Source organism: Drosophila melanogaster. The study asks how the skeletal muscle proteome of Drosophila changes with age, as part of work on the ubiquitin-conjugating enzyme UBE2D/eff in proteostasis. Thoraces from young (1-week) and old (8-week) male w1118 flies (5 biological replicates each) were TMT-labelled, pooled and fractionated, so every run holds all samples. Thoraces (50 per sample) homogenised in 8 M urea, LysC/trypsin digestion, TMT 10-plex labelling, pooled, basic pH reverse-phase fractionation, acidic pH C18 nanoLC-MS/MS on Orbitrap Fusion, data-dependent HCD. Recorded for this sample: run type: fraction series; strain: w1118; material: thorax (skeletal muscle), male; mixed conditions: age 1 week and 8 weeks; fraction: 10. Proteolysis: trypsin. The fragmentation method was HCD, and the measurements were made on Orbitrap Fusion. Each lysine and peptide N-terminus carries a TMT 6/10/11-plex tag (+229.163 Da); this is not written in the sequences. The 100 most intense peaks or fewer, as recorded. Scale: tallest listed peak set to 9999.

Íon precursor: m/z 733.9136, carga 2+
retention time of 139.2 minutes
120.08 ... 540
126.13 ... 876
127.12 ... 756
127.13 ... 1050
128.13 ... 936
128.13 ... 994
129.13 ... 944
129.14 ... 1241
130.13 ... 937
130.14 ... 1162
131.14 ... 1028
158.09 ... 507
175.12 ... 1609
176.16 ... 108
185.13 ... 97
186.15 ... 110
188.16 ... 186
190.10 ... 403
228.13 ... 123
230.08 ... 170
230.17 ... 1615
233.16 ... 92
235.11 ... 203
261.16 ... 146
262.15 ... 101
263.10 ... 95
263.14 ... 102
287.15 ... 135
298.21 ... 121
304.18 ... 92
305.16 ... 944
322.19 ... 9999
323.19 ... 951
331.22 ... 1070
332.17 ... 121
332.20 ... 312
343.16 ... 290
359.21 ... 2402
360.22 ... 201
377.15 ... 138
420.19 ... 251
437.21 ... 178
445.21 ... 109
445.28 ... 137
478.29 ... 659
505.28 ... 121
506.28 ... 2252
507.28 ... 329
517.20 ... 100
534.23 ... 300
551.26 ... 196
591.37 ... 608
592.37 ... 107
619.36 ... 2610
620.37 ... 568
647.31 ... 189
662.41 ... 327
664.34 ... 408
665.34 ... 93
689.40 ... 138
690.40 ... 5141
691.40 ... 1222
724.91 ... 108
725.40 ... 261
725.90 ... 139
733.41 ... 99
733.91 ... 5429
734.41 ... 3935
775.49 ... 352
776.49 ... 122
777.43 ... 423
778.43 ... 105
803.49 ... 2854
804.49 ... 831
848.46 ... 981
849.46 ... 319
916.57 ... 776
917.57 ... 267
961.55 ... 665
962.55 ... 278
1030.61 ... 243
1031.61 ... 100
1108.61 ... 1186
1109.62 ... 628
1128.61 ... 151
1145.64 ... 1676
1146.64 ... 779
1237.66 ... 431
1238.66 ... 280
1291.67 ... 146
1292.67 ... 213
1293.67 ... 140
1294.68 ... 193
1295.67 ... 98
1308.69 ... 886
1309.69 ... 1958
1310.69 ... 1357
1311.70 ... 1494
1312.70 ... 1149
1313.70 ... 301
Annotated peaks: 175.12 [y1] | 322.19 [y2] | 437.21 [y3] | 551.26 [y4] | 664.34 [y5] | 777.43 [y6] | 848.46 [y7] | 961.55 [y8] | 1108.61 [y9] | 359.21 [b1] | 506.28 [b2] | 619.36 [b3] | 690.40 [b4] | 803.49 [b5] | 916.57 [b6] | 1030.61 [b7] | 1145.64 [b8] | 158.09 [y1-17] | 304.18 [y2-18] | 305.16 [y2-17] | 420.19 [y3-17] | 534.23 [y4-17] | 647.31 [y5-17] | 1128.61 [b8-17] | 331.22 [a1] | 478.29 [a2] | 591.37 [a3] | 662.41 [a4] | 775.49 [a5] | 724.91 [parent-18(2+)] | 725.40 [parent-17(2+)] | 733.91 [parent(2+)] | 185.13 [int LA] | 228.13 [int LN] | 230.08 [int ND] | 233.16 [int FL-28] | 235.11 [int DF-28] | 261.16 [int FL] | 263.10 [int DF] | 298.21 [int LAI] | 332.20 [int FLA] | 343.16 [int LND] | 377.15 [int NDF] | 445.28 [int FLAI] | 120.08 [imm F] | 230.17 [cleaved tag] | 126.13 [reporter ion] | 127.12 [reporter ion] | 127.13 [reporter ion] | 128.13 [reporter ion] | 128.13 [reporter ion] | 129.13 [reporter ion] | 129.14 [reporter ion] | 130.13 [reporter ion] | 130.14 [reporter ion] | 131.14 [reporter ion] | 323.19 [y2 isotope] | 360.22 [b1 isotope] | 507.28 [b2 isotope] | 592.37 [a3 isotope] | 620.37 [b3 isotope] | 665.34 [y5 isotope] | 691.40 [b4 isotope] | 725.90 [parent-17(2+) isotope] | 734.41 [parent(2+) isotope] | 776.49 [a5 isotope] | 778.43 [y6 isotope] | 804.49 [b5 isotope] | 849.46 [y7 isotope] | 917.57 [b6 isotope] | 962.55 [y8 isotope] | 1031.61 [b7 isotope] | 1109.62 [y9 isotope] | 1146.64 [b8 isotope]
Proposed peptide: EFLAILNDFR
How sure: 0.99
Molecular formula: C66[13C]4H108N15[15N]O18
Monoisotopic mass: 1465.8132 Da
Precursor mass error: -0.4 ppm
Cleavages seen: 9 of 9
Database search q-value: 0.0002
Protein: Short stop, isoform H (shot, A1Z9J3)
Organism: Drosophila melanogaster
Observed mass: 1465.813 Da
Order taken from the database: none